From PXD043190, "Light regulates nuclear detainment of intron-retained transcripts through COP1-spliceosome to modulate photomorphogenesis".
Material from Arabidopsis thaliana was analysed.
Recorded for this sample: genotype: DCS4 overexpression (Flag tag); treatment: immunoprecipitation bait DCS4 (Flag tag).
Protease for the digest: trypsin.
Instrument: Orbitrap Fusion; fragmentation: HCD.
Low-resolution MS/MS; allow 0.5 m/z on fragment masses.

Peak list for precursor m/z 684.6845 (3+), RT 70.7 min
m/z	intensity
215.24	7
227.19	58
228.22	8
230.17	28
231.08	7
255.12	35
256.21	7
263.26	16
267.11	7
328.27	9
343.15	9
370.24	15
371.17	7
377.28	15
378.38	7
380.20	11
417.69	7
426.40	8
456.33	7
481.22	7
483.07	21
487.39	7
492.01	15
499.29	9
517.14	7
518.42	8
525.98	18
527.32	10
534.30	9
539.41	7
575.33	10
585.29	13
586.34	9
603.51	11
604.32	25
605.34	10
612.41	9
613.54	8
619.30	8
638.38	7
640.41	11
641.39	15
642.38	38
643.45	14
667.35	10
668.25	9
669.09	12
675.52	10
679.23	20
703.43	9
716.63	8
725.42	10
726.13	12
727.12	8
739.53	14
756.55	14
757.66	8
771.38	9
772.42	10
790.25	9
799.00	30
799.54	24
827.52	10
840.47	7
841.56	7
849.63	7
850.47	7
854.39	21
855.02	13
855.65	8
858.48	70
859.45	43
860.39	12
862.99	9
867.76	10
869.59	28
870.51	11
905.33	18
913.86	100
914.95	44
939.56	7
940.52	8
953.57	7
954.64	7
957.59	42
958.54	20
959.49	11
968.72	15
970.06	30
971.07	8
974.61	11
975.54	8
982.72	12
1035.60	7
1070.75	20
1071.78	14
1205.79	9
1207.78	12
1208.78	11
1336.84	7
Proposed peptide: LLTQFLEHLVSEGSQDVH (prob. 0.99)
Mods: none | Calculated monoisotopic mass: 2051.0324 Da | Error: -0.3 ppm | Share of listed intensity explained: 50% | Bonds covered: 15 of 17 | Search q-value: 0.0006 | Cleavage: one end was not made by the enzyme | Order taken from the database: S14-Q15, V17-H18
Ions assigned: 255.12 -> y2, 370.24 -> y3, 585.29 -> y5, 642.38 -> y6, 771.38 -> y7, 858.48 -> y8, 957.59 -> y9, 1070.75 -> y10, 1207.78 -> y11, 604.32 -> y11^2, 1336.84 -> y12, 669.09 -> y12^2, 799.00 -> y14^2, 862.99 -> y15^2, 913.86 -> y16^2, 970.06 -> y17^2, 227.19 -> b2, 328.27 -> b3, 456.33 -> b4, 603.51 -> b5, 982.72 -> b8, 492.01 -> b8^2, 481.22 -> y4-NH3, 840.47 -> y8-H2O, 939.56 -> y9-H2O, 827.52 -> b7-H2O, 539.41 -> b9-H2O^2, 641.39 -> b11^2 or y17-H2O^3, 725.42 -> y13^2 or b13-H2O^2, 643.45 -> y6 isotope, 859.45 -> y8 isotope, 958.54 -> y9 isotope, 1071.78 -> y10 isotope, 1208.78 -> y11 isotope